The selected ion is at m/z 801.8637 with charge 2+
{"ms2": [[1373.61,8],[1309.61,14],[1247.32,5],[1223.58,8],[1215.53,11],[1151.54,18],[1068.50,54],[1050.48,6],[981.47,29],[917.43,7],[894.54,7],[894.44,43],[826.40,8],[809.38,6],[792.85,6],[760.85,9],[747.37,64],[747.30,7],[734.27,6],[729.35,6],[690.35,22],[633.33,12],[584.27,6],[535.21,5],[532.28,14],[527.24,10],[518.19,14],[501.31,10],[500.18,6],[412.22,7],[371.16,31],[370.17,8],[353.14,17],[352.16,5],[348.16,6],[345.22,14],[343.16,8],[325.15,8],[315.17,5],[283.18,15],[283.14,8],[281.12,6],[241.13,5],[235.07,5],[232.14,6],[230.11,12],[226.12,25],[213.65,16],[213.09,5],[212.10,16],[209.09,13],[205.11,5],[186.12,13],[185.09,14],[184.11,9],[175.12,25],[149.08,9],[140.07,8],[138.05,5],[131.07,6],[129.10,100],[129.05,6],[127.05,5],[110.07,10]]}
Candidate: QTSAM[+15.9949]SSFGGTGGGSVR
Confidence: 0.99
Modified residues: oxidation on M5 | Monoisotopic mass: 1601.7104 Da | Error: +1.5 ppm | Intensity explained: 47% | Backbone bonds with an ion: 10 of 16 | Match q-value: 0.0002 | Taxon: Mus musculus | Residues whose order the peaks leave open: Q1-T2, S3-A4, G12-V16
Peak annotations: 175.12 y_1, 532.28 y_6, 633.33 y_7, 690.35 y_8, 747.37 y_9, 894.44 y_10, 981.47 y_11, 1068.50 y_12, 1215.53 y_13, 1373.61 y_15, 230.11 b_2, 535.21 b_5, 1151.54 y_13-CH4SO, 1309.61 y_15-CH4SO, 212.10 b_2-H2O, 213.09 b_2-NH3, 370.17 b_4-H2O, 371.16 b_4-NH3, 518.19 b_5-NH3, 792.85 prec-H2O^2+, 235.07 int. M[+15.9949]S

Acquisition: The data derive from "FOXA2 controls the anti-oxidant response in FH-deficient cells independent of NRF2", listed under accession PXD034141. The sample under study is from Mus musculus. Sample conditions: strain: Fh1-/- clone 1 cell line; material: cells; genotype: Fh1 knockout; time: 48 hours culture; extract: RIME immunoprecipitation, on-bead tryptic digest. The peptides come from proteins digested with trypsin. Recorded with HCD fragmentation (instrument: Q Exactive HF).